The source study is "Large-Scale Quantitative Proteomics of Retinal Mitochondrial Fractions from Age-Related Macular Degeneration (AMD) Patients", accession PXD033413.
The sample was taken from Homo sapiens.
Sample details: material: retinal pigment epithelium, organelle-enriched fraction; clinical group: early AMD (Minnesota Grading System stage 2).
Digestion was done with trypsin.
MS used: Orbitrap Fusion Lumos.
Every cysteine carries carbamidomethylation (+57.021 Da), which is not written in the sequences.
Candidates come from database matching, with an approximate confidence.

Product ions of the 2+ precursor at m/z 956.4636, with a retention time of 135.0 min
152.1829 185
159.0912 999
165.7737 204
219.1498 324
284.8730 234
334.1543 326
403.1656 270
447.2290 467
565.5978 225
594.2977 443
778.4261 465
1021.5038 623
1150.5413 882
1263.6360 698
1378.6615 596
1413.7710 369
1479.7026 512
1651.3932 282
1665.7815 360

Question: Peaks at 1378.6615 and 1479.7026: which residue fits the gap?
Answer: Delta = 101.0411; match: threonine (T) (residue mass 101.0477).

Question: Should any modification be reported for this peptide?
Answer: None.

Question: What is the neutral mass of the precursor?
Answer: 1910.913 Da. Working: subtract the proton mass 1.00728 from the m/z, then multiply by 2.

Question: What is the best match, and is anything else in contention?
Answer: VFWTDLENEAIFSANR 99%

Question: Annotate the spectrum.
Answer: 447.2290 y4 | 594.2977 y5 | 778.4261 y7 | 1021.5038 y9 | 1150.5413 y10 | 1263.6360 y11 | 1378.6615 y12 | 1479.7026 y13 | 1665.7815 y14 | 219.1498 a2 | 334.1543 internal-FW | 159.0912 immonium W